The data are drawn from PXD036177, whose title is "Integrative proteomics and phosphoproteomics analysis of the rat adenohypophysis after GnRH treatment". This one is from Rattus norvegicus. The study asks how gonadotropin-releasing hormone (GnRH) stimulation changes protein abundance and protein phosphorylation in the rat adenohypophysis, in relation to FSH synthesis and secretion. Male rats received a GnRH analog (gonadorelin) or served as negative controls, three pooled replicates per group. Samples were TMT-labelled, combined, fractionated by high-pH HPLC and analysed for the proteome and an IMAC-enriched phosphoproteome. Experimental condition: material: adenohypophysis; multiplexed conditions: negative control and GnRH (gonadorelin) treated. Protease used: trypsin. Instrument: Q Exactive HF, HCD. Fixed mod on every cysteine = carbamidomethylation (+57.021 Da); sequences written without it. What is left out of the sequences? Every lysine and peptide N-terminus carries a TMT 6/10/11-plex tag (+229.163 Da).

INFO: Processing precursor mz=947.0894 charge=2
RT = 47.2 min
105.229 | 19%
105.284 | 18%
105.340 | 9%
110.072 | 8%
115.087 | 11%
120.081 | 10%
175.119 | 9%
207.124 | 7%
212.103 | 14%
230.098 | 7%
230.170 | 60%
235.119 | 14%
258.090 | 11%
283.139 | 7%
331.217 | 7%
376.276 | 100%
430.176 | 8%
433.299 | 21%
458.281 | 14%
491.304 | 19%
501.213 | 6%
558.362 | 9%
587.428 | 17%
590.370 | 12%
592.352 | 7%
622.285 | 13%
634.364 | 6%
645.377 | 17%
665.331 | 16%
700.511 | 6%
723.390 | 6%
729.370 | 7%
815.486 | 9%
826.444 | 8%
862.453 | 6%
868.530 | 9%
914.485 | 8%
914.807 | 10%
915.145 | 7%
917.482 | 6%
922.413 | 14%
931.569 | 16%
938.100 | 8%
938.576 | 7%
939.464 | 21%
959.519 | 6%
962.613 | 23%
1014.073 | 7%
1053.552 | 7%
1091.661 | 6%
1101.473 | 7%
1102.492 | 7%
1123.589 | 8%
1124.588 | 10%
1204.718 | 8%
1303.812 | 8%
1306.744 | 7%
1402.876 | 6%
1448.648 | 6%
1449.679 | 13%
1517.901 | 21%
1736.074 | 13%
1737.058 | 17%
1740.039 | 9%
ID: KLFDELVVDK
Confidence: near certain, 99%
Elemental formula: C80[13C]12H152N15[15N]3O23 | Monoisotopic mass: 1892.1591 Da | Precursor error: +2.7 ppm | Matched intensity: 41% | Backbone bonds with an ion: 8 of 9 | Precursor neutral mass: 1892.164 Da
Peak identities:
y_1: 376.276
cleaved tag: 230.170
b_4: 962.613
b_9: 1517.901
y_2: 491.304
b_1: 587.428
y_6: 931.569
y_3: 590.370
Imm-F: 120.081
b_7: 1303.812
precursor-H2O++: 938.100
b_6: 1204.718
y_9: 1306.744
precursor-NH3++: 938.576
b_2: 700.511
b_8: 1402.876
b_5: 1091.661